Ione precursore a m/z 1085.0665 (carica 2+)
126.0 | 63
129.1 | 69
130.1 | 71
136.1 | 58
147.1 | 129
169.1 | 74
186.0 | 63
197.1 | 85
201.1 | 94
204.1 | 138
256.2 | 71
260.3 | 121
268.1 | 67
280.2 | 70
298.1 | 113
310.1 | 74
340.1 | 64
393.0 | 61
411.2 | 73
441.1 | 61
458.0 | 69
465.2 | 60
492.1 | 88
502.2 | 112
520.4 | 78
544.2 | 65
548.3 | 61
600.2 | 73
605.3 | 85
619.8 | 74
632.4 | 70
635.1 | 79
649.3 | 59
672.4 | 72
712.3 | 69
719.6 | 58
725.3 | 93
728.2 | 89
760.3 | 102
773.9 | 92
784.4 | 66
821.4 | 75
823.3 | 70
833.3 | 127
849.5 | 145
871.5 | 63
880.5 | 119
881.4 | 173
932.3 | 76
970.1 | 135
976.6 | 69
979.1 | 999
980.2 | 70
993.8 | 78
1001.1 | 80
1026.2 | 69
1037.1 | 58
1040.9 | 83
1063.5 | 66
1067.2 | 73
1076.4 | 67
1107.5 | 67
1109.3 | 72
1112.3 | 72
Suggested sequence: VIPVTLHQSMMVDTDLEIK
Match confidence: 99%
Modified residues: none
Molecular formula: C95H161N23O30S2
Mass error: -1.7 ppm
From protein: Integrator complex subunit 11 (IntS11, Q9VAH9)
Protein positions: 133-151
Identified fragments:
126.0 | 63 = ?
129.1 | 69 = y1-H2O
130.1 | 71 = y1-NH3
136.1 | 58 = ?
147.1 | 129 = y1
169.1 | 74 = ?
186.0 | 63 = ?
197.1 | 85 = ?
201.1 | 94 = ?
204.1 | 138 = ?
256.2 | 71 = ?
260.3 | 121 = y2
268.1 | 67 = ?
280.2 | 70 = ?
298.1 | 113 = ?
310.1 | 74 = b3
340.1 | 64 = ?
393.0 | 61 = ?
411.2 | 73 = ?
441.1 | 61 = ?
458.0 | 69 = ?
465.2 | 60 = ?
492.1 | 88 = b5-H2O
502.2 | 112 = y4
520.4 | 78 = ?
544.2 | 65 = ?
548.3 | 61 = ?
600.2 | 73 = y5-NH3
605.3 | 85 = b6-H2O
619.8 | 74 = ?
632.4 | 70 = ?
635.1 | 79 = ?
649.3 | 59 = ?
672.4 | 72 = ?
712.3 | 69 = ?
719.6 | 58 = ?
725.3 | 93 = ?
728.2 | 89 = ?
760.3 | 102 = b7
773.9 | 92 = y13²⁺
784.4 | 66 = ?
821.4 | 75 = ?
823.3 | 70 = ?
833.3 | 127 = y7
849.5 | 145 = ?
871.5 | 63 = b8-NH3
880.5 | 119 = ?
881.4 | 173 = y15²⁺
932.3 | 76 = y8
970.1 | 135 = y17-H2O²⁺
976.6 | 69 = ?
979.1 | 999 = y17²⁺
980.2 | 70 = ?
993.8 | 78 = ?
1001.1 | 80 = ?
1026.2 | 69 = ?
1037.1 | 58 = ?
1040.9 | 83 = ?
1063.5 | 66 = y9
1067.2 | 73 = ?
1076.4 | 67 = ?
1107.5 | 67 = ?
1109.3 | 72 = ?
1112.3 | 72 = ?

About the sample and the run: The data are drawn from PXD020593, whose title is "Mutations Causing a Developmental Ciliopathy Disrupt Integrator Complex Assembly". The study covers Drosophila melanogaster and Homo sapiens. The proteins underwent trypsin digestion. Tandem mass spectra were obtained on Orbitrap Fusion. Fragment masses are of low resolution, good to about 0.5 m/z.